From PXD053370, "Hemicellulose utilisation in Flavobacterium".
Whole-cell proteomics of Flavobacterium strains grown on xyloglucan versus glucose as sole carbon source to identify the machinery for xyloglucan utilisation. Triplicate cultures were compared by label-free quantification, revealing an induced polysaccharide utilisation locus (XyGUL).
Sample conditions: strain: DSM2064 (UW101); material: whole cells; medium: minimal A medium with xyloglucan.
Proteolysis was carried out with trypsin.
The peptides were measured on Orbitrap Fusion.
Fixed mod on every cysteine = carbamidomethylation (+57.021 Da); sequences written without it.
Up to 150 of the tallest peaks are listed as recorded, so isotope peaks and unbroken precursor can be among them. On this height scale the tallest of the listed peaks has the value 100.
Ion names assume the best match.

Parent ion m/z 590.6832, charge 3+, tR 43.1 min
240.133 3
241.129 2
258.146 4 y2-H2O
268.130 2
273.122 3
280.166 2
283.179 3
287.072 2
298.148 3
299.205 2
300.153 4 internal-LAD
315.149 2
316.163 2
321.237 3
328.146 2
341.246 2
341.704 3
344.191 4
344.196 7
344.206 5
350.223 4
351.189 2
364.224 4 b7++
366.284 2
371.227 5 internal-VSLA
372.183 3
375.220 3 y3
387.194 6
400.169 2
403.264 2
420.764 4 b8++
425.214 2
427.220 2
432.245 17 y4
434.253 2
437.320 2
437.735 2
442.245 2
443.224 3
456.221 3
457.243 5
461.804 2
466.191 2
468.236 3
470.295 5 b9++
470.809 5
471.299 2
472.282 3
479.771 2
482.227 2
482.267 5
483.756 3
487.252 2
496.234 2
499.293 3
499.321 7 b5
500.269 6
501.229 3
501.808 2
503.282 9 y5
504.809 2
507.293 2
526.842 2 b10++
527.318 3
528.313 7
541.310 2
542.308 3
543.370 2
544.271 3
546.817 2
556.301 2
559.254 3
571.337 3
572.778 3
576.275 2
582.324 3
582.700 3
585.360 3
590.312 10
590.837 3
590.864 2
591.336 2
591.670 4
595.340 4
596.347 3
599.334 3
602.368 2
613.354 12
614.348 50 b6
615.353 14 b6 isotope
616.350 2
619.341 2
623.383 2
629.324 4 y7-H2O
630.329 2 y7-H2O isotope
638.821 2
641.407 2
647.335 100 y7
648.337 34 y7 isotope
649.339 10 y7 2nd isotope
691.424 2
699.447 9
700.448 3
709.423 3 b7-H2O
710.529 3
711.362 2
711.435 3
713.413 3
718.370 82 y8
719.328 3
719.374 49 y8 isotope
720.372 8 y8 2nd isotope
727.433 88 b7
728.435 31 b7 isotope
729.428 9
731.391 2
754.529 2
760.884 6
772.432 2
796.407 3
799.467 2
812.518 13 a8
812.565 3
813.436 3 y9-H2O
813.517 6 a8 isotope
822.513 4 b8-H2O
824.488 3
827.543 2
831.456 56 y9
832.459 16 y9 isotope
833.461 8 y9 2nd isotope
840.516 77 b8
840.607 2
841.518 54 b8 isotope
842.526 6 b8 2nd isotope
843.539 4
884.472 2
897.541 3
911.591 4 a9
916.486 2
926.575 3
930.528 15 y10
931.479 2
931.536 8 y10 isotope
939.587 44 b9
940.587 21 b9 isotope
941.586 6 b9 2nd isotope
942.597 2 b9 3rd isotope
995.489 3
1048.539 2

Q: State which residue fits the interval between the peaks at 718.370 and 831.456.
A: The spacing of 113.086 matches leucine or isoleucine (L/I), whose residue mass is 113.084.

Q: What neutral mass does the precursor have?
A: The expression (m/z − 1.00728) × 3 evaluates to 1769.028 Da.

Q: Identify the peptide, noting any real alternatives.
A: KVSLADLIVLAGSAGVEK, probability 99%

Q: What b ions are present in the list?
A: b5, b6, b7, b8, b9 and b10.

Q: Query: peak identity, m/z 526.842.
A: m/z 526.842 is identified as b10++, representing the first 10 residues (KVSLADLIVL), charge 2+.

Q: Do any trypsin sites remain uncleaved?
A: 1, after K1.

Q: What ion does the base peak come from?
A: Ion: y7. m/z: 647.335. Corresponds to the last 7 residues (GSAGVEK), charge 1+.